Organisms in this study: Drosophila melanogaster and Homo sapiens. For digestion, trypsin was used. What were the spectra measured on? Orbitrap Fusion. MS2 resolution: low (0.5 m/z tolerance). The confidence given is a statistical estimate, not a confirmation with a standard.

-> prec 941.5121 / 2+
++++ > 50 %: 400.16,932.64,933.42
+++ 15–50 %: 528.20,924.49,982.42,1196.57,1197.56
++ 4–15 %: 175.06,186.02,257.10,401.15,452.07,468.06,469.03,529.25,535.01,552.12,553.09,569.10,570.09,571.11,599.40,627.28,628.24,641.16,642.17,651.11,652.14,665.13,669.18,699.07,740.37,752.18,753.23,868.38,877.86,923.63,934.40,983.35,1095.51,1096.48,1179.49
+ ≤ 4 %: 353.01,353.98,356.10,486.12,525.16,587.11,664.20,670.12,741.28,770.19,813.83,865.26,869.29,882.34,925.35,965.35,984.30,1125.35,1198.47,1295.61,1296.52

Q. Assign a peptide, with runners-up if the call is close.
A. QGANDTVTLNQIVKPQR (confidence 99%)

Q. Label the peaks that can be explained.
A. 933.42 = precursor-17(2+), 932.64 = precursor-18(2+), 400.16 = y3, 528.20 = y4, 1196.57 = y10, 982.42 = y8, 1197.56 = y10 iso1, 627.28 = y5, 401.15 = y3 iso1, 469.03 = b5-17, 983.35 = y8 iso1, 570.09 = b6-17, 1095.51 = y9, 175.06 = y1, 529.25 = y4 iso1, 740.37 = y6, 1096.48 = y9 iso1, 257.10 = b3, 468.06 = b5-18, 569.10 = b6-18, 628.24 = y5 iso1, 669.18 = b7-17, 1179.49 = y10-17, 571.11 = b6-17 iso1, 186.02 = b2, 1125.35 = b11-17, 353.98 = b4-17, 741.28 = y6 iso1, 770.19 = b8-17, 587.11 = b6, 1295.61 = y11, 353.01 = b4-18, 486.12 = b5, 882.34 = b9-18